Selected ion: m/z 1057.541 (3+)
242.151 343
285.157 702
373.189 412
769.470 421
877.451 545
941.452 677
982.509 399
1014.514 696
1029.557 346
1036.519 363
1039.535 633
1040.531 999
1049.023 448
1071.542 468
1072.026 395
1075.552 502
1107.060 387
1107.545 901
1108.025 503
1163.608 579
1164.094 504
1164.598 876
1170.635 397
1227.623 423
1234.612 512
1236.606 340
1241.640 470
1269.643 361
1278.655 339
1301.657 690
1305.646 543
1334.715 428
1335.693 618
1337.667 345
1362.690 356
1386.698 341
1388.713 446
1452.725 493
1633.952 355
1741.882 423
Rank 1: LGNVDAFQLADGLQYIFAH[Carbamidomethyl]VGQLTGM[Oxidation]YR (prob. 40%); other (prob. 60%)
Neutral mass: 3169.601 Da
Assignments: 285.157 -> b3, 941.452 -> y8, 1029.557 -> b10, 1039.535 -> y18-CH4SO++, 1040.531 -> y9, 1071.542 -> y18++, 1107.060 -> y19++, 1163.608 -> y20++, 1227.623 -> y21++, 1234.612 -> y10, 1305.646 -> y11, 1334.715 -> b25-H2O++, 1452.725 -> y12

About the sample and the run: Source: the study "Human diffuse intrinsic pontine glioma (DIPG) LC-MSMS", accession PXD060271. Derived from Homo sapiens. Cleaved with trypsin. Mass spectrometer Q Exactive HF, fragmentation HCD.